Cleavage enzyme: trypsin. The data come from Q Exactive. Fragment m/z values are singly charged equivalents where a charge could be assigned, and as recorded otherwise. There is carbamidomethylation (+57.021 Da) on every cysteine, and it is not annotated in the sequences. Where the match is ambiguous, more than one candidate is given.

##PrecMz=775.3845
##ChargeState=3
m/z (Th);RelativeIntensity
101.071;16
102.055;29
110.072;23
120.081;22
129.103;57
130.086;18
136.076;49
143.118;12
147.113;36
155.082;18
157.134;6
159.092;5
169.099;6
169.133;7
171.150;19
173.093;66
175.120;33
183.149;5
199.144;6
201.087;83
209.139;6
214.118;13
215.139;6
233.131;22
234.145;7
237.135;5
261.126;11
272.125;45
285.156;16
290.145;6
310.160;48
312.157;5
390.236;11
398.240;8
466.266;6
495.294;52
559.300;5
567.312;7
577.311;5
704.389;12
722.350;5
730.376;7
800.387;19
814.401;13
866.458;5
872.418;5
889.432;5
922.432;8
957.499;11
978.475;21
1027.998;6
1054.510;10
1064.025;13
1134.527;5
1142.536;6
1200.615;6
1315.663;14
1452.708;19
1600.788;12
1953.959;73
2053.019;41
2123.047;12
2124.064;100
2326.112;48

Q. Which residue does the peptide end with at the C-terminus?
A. It is lysine (K).

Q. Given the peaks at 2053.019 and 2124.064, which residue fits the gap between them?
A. The distance between the peaks is 71.045, which fits the residue mass of alanine (A), 71.037.

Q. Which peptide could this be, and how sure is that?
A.
  AEAVK(bio)FHDDKNLYTGVYK - high, 85%
  other - very low, 15%

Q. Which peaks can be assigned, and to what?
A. y1 = 147.113, y4 = 466.266, y5 = 567.312, y6 = 730.376, y8 = 957.499, y10 = 1200.615, y11 = 1315.663, y12 = 1452.708, y13(2+) = 800.387, y14 = 1953.959, y15 = 2053.019, y16 = 2124.064, b2 = 201.087, b3 = 272.125, b6 = 872.418, y1-H2O = 129.103, y1-NH3 = 130.086, a2 = 173.093, imm(E) = 102.055, imm(H) = 110.072, imm(F) = 120.081, imm(Y) = 136.076

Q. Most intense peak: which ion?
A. m/z 2124.064 is y16: the last 16 residues (AVKFHDDKNLYTGVYK), charge 1+.

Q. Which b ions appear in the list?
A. b2, b3 and b6.